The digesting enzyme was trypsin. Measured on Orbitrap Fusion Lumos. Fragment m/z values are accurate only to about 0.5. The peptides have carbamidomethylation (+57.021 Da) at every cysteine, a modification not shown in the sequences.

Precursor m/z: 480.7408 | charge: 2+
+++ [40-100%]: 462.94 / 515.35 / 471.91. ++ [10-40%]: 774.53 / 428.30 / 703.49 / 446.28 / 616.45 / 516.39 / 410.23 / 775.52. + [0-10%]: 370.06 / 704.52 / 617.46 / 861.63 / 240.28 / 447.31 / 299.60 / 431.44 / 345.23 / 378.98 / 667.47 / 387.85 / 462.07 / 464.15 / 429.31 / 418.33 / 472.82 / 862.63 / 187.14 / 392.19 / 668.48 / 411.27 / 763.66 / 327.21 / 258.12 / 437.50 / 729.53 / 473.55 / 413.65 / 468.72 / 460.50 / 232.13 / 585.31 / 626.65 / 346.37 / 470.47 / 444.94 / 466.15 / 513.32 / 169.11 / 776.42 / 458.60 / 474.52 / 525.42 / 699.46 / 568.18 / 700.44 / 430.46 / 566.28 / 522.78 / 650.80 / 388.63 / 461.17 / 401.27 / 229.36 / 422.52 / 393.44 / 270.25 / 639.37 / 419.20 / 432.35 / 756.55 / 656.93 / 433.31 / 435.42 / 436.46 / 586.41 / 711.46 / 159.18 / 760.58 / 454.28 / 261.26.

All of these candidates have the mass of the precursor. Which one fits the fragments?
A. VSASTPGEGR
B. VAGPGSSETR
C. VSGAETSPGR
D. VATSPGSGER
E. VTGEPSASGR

Candidate A.

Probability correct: 0.99
Identified fragments: 187.14 b2, 232.13 y2, 240.28 b3-H2O, 327.21 b4-H2O, 345.23 b4, 387.85 y8 2+, 418.33 y4, 419.20 y4 M+1, 428.30 b5-H2O, 429.31 b5-H2O M+1, 431.44 y9 2+, 446.28 b5, 447.31 b5 M+1, 471.91 prec-H2O 2+, 515.35 y5, 516.39 y5 M+1, 616.45 y6, 617.46 y6 M+1, 703.49 y7, 704.52 y7 M+1, 729.53 b8, 774.53 y8, 775.52 y8 M+1, 861.63 y9, 862.63 y9 M+1